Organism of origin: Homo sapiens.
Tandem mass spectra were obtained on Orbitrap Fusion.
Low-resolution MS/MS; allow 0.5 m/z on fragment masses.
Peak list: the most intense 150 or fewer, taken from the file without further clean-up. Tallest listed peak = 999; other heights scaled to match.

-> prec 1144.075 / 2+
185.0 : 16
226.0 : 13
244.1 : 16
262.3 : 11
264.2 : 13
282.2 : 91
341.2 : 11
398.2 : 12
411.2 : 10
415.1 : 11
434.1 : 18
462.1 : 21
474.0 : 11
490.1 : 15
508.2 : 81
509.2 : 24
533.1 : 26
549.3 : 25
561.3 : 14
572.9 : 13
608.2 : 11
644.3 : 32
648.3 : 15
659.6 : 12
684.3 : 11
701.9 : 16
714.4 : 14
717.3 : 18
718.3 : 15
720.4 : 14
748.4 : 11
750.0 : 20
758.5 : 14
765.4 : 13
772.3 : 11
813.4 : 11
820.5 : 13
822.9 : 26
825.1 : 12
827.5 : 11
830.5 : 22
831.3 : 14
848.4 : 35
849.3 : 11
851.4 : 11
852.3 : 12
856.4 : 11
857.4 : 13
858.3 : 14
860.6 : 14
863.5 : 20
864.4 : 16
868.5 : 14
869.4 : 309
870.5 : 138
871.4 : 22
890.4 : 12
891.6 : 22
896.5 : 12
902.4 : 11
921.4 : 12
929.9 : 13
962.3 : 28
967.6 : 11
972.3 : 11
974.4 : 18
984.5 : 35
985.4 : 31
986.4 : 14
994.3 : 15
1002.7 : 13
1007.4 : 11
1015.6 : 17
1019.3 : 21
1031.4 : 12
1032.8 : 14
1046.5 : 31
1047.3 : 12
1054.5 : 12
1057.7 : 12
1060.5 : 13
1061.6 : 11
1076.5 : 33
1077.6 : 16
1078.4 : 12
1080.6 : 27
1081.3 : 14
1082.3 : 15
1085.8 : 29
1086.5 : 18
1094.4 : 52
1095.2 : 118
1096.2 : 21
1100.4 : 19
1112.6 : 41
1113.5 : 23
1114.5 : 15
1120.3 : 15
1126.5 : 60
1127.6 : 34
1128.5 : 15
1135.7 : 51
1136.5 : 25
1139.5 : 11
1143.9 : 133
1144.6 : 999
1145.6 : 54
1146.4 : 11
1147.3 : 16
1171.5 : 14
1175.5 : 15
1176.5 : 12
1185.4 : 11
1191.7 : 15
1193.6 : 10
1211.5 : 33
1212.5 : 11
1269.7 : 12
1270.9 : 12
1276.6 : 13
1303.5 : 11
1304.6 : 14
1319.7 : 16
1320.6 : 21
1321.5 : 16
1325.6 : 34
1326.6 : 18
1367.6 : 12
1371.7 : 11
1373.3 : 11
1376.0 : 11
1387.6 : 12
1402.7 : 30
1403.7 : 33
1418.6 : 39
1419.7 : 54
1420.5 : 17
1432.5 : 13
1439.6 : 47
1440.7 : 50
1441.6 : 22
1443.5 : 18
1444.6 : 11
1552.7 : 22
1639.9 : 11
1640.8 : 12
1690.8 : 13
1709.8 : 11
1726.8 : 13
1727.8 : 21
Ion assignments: 185.0 is y1, 264.2 is y2-H2O, 282.2 is y2, 341.2 is b4, 398.2 is b5, 411.2 is y3, 508.2 is y4, 509.2 is y4 isotope, 533.1 is a6, 561.3 is b6, 644.3 is y5, 648.3 is b7, 717.3 is b8-H2O, 772.3 is y6, 848.4 is b9, 849.3 is b9 isotope, 869.4 is y7, 870.5 is y7 isotope, 962.3 is b10, 984.5 is y8, 1046.5 is y19++, 1076.5 is b11, 1077.6 is b11 isotope, 1112.6 is y9, 1113.5 is y9 isotope, 1175.5 is b12, 1176.5 is b12 isotope, 1193.6 is y10-H2O, 1211.5 is y10, 1212.5 is y10 isotope, 1325.6 is y11, 1326.6 is y11 isotope, 1418.6 is b14, 1439.6 is y12, 1440.7 is y12 isotope, 1552.7 is y13, 1709.8 is y15-NH3, 1726.8 is y15
Best hit: VPSGGYSSINNVQDPQK[+8.0142]PEPR[+10.0083]
Confidence: confident
Modifications: a heavy SILAC label on K17 and a heavy SILAC label on R21; Molecular formula: C85[13C]12H153N23[15N]6O34; Calculated monoisotopic mass: 2286.1359 Da; Matched intensity: 31%; Taxon: Homo sapiens; Stretches of unproven order: V1-P2, S3-G4